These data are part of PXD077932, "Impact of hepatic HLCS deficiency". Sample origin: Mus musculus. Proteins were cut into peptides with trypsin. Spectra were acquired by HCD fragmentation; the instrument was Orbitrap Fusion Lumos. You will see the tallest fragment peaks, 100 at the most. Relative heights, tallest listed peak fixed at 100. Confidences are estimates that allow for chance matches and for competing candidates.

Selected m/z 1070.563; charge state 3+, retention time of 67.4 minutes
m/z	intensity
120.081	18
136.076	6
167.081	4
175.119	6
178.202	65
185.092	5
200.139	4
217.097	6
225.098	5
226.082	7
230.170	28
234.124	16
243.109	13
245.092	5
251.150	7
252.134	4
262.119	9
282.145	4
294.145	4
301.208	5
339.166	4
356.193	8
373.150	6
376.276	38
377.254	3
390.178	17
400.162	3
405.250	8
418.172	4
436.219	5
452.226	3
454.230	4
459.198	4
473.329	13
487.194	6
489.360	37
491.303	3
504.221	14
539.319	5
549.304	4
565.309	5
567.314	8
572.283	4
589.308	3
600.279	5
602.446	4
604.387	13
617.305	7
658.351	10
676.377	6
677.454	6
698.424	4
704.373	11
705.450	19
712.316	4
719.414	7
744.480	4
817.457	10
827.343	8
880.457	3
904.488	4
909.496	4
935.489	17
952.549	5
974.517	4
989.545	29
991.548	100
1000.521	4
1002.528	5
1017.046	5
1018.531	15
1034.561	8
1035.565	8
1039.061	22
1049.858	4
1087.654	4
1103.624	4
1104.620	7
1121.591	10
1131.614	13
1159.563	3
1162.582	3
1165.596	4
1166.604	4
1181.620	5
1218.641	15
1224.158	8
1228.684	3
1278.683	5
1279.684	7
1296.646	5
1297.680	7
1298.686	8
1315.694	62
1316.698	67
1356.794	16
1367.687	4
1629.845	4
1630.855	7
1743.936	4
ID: NFQNIFPPSATLHLSNIPPSVSEDDLK[+229.1629]
Reliability: 0.98
Modifications: a TMT 6/10/11-plex tag on K27 | Theoretical neutral mass: 3208.6607 Da | Backbone bonds with an ion: 15 of 26 | Protein match: Polypyrimidine tract-binding protein 1 (Ptbp1, P17225) | Residues: 469-495 | Protein's organism: Mus musculus | Observed mass: 3208.667 Da
What each peak is: 1316.698 is y10 M+1 | 1315.694 is y10 | 376.276 is y1 | 489.360 is y2 | 230.170 is cleaved tag | 1039.061 is y17-NH3^2 | 120.081 is immonium F | 390.178 is b3 | 935.489 is y6 | 234.124 is a2 | 1218.641 is y9 | 504.221 is b4 | 604.387 is y3 | 658.351 is y10^2 | 1121.591 is y8 | 262.119 is b2 | 567.314 is internal PPSATL | 356.193 is internal QNI | 1035.565 is y7 M+1 | 1034.561 is y7 | 1298.686 is y10-H2O M+1 | 1630.855 is y13 M+1 | 719.414 is y4 | 1297.680 is y10-H2O | 617.305 is b5 | 373.150 is b3-NH3 | 487.194 is b4-NH3 | 600.279 is b5-NH3 | 245.092 is b2-NH3 | 1181.620 is b22^2 | 1629.845 is y13 | 282.145 is internal PPS | 454.230 is internal PPSAT | 452.226 is internal HLSN | 589.308 is a5